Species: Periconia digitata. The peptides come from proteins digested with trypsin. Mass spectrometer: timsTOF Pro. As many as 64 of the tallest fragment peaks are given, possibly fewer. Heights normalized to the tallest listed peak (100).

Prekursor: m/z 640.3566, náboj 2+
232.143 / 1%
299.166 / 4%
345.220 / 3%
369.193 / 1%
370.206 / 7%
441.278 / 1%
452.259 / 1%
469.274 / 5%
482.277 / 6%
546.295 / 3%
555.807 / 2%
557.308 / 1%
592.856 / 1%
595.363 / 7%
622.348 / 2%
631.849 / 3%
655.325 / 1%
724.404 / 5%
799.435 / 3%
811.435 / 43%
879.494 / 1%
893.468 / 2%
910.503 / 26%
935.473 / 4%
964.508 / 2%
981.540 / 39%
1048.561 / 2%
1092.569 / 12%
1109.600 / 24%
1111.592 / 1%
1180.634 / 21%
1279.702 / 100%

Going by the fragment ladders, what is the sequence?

Taking the precursor at m/z 640.3566 with its charge of 2+, we get a neutral mass of 1278.699 Da.

y series, C-terminal end first, starting from the mass of water plus a proton (19.018):
y(n) 345.220: +326.202 = unidentified residues
y(n) 482.277: +137.057 = H
y(n) 595.363: +113.086 = L/I
y(n) 724.404: +129.041 = E
y(n) 811.435: +87.031 = S
y(n) 910.503: +99.068 = V
y(n) 981.540: +71.037 = A
y(n) 1109.600: +128.060 = Q
y(n) 1180.634: +71.034 = A
Going from the last y ion to the whole peptide (MH+): 99.07 = V

b series, N-terminal residue first, counted from a proton (1.007):
b(n) 299.166: +298.159 = unidentified residues
b(n) 370.206: +71.040 = A
b(n) 469.274: +99.068 = V
b(n) 1048.561: +579.287 = unidentified residues
Interval from the last b ion to the full peptide (MH+ less H2O): 213.13 = a mass that would fit G + R

The complement of y 345.220 lies 113.07 from b 1048.561: L/I

The steps fix VAQAVSELHL[gap 213.13], where a mass stands for residues that they leave open. Mass does not tell L from I, so L stands for either.

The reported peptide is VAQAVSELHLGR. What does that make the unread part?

213.13 Da is GR, whose residues add up to 213.123.
Total: 1278.704 Da calculated, 1278.699 Da from the precursor.

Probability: 99%
Marked peaks:
* 345.220 = y3+
* 482.277 = y4+
* 595.363 = y5+
* 724.404 = y6+
* 811.435 = y7+
* 910.503 = y8+
* 981.540 = y9+
* 1109.600 = y10+
* 1180.634 = y11+
* 299.166 = b3+
* 370.206 = b4+
* 469.274 = b5+
* 1048.561 = b10+
* 893.468 = y8-NH3+
* 964.508 = y9-NH3+
* 1092.569 = y10-NH3+
* 546.295 = y10-H2O++
* 441.278 = a5+
* 1279.702 = prec+